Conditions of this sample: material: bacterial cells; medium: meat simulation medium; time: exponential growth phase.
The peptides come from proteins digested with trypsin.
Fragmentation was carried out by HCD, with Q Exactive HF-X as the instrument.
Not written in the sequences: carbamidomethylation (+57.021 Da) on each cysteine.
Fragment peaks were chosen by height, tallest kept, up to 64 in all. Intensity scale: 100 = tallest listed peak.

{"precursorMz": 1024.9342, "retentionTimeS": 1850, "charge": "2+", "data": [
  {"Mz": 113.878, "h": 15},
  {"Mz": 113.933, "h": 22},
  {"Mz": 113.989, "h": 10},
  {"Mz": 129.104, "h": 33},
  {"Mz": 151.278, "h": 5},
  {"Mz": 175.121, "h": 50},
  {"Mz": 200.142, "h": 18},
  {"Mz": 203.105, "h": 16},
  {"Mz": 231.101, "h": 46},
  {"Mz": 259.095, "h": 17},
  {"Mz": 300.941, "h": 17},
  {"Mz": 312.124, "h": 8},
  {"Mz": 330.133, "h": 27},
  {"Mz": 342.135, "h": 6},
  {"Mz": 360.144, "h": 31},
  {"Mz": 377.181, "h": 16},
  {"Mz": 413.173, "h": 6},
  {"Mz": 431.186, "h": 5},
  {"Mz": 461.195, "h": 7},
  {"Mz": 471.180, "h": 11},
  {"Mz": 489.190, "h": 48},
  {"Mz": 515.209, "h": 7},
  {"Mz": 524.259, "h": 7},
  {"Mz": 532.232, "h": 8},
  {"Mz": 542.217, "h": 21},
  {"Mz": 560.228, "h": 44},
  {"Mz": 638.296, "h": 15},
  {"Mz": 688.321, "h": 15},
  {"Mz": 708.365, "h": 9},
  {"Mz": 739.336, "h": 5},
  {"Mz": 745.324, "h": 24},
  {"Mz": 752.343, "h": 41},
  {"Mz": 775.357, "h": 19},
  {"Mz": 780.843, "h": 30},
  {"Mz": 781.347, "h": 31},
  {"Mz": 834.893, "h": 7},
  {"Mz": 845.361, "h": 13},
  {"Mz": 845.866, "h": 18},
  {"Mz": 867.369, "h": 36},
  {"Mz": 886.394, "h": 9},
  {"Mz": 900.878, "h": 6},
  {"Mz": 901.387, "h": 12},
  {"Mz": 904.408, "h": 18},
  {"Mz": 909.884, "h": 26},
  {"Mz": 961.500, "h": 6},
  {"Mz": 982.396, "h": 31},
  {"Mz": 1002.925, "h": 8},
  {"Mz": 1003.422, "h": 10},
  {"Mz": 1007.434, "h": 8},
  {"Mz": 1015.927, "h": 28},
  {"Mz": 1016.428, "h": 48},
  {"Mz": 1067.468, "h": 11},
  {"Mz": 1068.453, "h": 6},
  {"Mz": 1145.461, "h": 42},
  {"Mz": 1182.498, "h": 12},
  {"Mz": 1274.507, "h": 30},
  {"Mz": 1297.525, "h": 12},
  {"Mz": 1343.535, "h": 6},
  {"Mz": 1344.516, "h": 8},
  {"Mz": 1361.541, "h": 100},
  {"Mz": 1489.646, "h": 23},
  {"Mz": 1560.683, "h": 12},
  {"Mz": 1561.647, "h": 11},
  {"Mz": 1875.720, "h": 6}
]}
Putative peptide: TEEEAKSEYDDNNFSDR 99%
Precursor mass error: +14.4 ppm
Cleavages seen: 14 of 16
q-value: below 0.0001
Source protein: ATP-dependent zinc metalloprotease FtsH (ftsH, A0A4R9CGJ7)
Residues whose order the peaks leave open: T1-E2, S15-D16
Peak assignments: [(175.121, "y1"), (200.142, "internal-AK"), (203.105, "a2"), (231.101, "b2"), (259.095, "internal-EE"), (312.124, "internal-EEA-H2O"), (330.133, "internal-EEA"), (342.135, "b3-H2O"), (360.144, "b3"), (377.181, "y3"), (461.195, "a4"), (471.180, "b4-H2O"), (489.190, "b4"), (524.259, "y4"), (532.232, "a5"), (542.217, "b5-H2O"), (560.228, "b5"), (638.296, "y5"), (688.321, "b6"), (745.324, "y12++"), (752.343, "y6"), (775.357, "b7"), (780.843, "y13++"), (781.347, "y13++ isotope"), (845.361, "y14++"), (845.866, "y14++ isotope"), (867.369, "y7"), (886.394, "b8-H2O"), (900.878, "y15-H2O++"), (901.387, "y15-H2O++ isotope"), (904.408, "b8"), (909.884, "y15++"), (982.396, "y8"), (1015.927, "prec-H2O++"), (1016.428, "prec-NH3++"), (1067.468, "b9"), (1145.461, "y9"), (1182.498, "b10"), (1274.507, "y10"), (1297.525, "b11"), (1343.535, "y11-H2O"), (1344.516, "y11-NH3"), (1361.541, "y11"), (1489.646, "y12"), (1560.683, "y13")]